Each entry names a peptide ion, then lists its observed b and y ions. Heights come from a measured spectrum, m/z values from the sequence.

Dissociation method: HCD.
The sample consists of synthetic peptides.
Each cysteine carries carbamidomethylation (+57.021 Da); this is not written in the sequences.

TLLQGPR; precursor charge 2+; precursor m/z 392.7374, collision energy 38
175.12	100	y_1
215.14	32	b_2
329.19	27	y_3
457.25	38	y_4
570.34	89	y_5

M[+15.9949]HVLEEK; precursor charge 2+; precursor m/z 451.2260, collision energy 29
147.11	64	y_1
276.16	100	y_2
285.10	90	b_2
377.71	51	y_6(2+)
384.17	24	b_3
497.25	12	b_4
518.28	51	y_4
617.35	100	y_5
626.30	50	b_5
754.41	22	y_6

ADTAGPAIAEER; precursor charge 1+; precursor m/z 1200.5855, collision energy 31
175.12	20	y_1
304.16	21	y_2
416.18	2	b_5
504.24	4	y_4
584.27	10	b_7
697.35	7	b_8
768.39	5	b_9
785.42	5	y_7
842.44	5	y_8
913.47	5	y_9
1014.52	100	y_10

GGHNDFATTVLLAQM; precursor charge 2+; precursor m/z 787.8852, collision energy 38
150.06	44	y_1
252.11	52	b_3
278.12	62	y_2
349.15	21	y_3
366.15	23	b_4
451.19	28	b_9(2+)
481.18	53	b_5
500.73	21	b_10(2+)
628.25	71	b_6
699.28	100	b_7
800.33	35	b_8
901.38	81	b_9
1000.45	90	b_10
1113.53	76	b_11

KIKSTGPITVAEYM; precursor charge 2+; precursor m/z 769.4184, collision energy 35
150.06	44	y_1
242.19	10	b_2
313.12	100	y_2
356.72	3	b_7(2+)
370.28	8	b_3
413.26	5	b_8(2+)
442.16	2	y_3
457.31	2	b_4
463.79	22	b_9(2+)
513.20	2	y_4
513.32	17	b_10(2+)
548.84	17	b_11(2+)
558.36	7	b_5
613.36	12	b_12(2+)
615.38	8	b_6
694.89	3	b_13(2+)
712.44	4	b_7
825.52	22	b_8
926.57	18	b_9
1025.64	18	b_10
1096.67	14	b_11
1225.72	24	b_12
1388.78	1	b_13

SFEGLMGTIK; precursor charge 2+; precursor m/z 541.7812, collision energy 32
147.11	9	y_1
235.11	56	b_2
260.20	7	y_2
331.70	1	y_6(2+)
361.24	7	y_3
364.15	5	b_3
418.27	26	y_4
421.17	3	b_4
498.27	2	y_9(2+)
534.26	1	b_5
549.31	27	y_5
662.39	9	y_6
719.41	75	y_7
848.45	100	y_8
995.52	2	y_9